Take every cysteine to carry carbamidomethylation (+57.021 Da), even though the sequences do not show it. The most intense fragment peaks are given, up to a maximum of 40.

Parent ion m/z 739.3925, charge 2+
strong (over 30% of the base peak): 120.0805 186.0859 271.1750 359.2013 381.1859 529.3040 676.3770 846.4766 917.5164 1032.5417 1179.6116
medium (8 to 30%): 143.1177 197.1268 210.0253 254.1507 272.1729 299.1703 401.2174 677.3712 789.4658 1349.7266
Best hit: GAGLFDAGLFGISPR (99%)
Mods: none; Theoretical neutral mass: 1476.7725 Da; Precursor error: -1.4 ppm; Bond coverage: 11 of 14; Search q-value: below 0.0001; Order taken from the database: G1-A2, G11-I12, P14-R15
Peak identities:
y2	272.1729
y3	359.2013
y5	529.3040
y6	676.3770
y7	789.4658
y8	846.4766
y9	917.5164
y10	1032.5417
y11	1179.6116
y13	1349.7266
b3	186.0859
b4	299.1703
a4	271.1750
imm(F)	120.0805

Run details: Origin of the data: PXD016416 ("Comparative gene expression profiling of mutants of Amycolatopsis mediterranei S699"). The specimen is from Amycolatopsis mediterranei S699. Experimental condition: material: cells. Enzyme: trypsin. Acquired on Q Exactive.